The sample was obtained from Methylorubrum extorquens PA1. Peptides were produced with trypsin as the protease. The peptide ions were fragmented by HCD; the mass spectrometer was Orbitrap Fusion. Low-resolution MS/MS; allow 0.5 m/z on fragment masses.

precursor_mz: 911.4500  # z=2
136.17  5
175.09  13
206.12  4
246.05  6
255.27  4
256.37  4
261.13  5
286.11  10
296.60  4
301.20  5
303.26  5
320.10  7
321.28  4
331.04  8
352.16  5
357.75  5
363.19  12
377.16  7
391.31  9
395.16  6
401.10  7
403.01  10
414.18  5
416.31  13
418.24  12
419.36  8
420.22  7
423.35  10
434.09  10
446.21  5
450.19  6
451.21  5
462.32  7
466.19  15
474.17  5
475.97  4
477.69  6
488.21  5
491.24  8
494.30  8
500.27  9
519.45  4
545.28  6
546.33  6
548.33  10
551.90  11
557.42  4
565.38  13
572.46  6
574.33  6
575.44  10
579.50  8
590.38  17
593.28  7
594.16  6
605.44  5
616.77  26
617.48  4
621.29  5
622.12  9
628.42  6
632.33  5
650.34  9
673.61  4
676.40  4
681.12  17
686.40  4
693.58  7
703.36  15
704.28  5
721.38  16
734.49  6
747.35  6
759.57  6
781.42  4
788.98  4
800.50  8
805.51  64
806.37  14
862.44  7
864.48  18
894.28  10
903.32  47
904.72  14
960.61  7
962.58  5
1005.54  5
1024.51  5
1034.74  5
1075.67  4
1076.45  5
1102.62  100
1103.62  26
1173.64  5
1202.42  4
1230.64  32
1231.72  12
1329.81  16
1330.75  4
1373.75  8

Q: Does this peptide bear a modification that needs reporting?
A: No modifications to list.

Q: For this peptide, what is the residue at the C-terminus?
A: That is arginine (R).

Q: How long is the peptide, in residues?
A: 15 residues.

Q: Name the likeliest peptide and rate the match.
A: MNSEERDIINGIFQR 0.99

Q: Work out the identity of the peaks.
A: 175.09 = y1 | 303.26 = y2 | 450.19 = y3 | 734.49 = y6 | 960.61 = y8 | 1075.67 = y9 | 616.77 = y10(2+) | 681.12 = y11(2+) | 246.05 = b2 | 462.32 = b4 | 747.35 = b6 | 862.44 = b7 | 1202.42 = b10 | 286.11 = y2-17 | 545.28 = y4-18 | 574.33 = b5-17 | 434.09 = a4 | 903.32 = prec-17(2+)